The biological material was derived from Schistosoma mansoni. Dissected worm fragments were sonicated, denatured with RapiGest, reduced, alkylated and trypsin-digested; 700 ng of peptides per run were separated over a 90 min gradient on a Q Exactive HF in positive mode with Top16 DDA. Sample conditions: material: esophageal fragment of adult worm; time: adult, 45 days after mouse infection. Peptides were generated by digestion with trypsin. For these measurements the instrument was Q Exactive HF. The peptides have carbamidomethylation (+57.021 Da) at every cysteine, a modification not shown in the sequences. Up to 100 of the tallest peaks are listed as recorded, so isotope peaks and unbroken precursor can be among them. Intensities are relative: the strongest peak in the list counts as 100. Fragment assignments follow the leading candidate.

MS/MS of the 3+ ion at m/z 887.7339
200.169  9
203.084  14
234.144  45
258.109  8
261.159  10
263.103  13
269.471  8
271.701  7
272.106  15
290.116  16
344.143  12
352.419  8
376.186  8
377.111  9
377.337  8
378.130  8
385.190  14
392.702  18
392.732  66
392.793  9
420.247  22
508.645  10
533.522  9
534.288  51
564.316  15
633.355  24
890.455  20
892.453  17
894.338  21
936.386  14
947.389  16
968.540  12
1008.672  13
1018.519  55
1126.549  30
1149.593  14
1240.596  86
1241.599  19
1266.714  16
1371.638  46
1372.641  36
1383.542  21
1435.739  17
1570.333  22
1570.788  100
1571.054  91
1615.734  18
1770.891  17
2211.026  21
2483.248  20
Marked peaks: 234.144 (y2) | 420.247 (y4) | 534.288 (y5) | 633.355 (y6) | 890.455 (y8) | 1018.519 (y9) | 377.111 (b3) | 1383.542 (b12) | 344.143 (internal-LDD) | 376.186 (internal-DFL) | 378.130 (internal-DDF)
Possible identities:
1. M[Oxidation]NDATTQDFLDDFLQEQVNSVSK | fairly high, 90%
Mods: oxidation on M1; Elemental formula: C112H173N29O44S; Theoretical neutral mass: 2660.1912 Da; Bond coverage: 8 of 22; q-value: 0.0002
Another precursor seems to contribute: AMSIMNSFVNDIFER/2 at m/z 887.42, with 203.084 (b2) | 290.116 (b3) | 564.316 (y4) | 892.453 (y7) | 1126.549 (y9) | 1240.596 (y10) | 1371.638 (y11)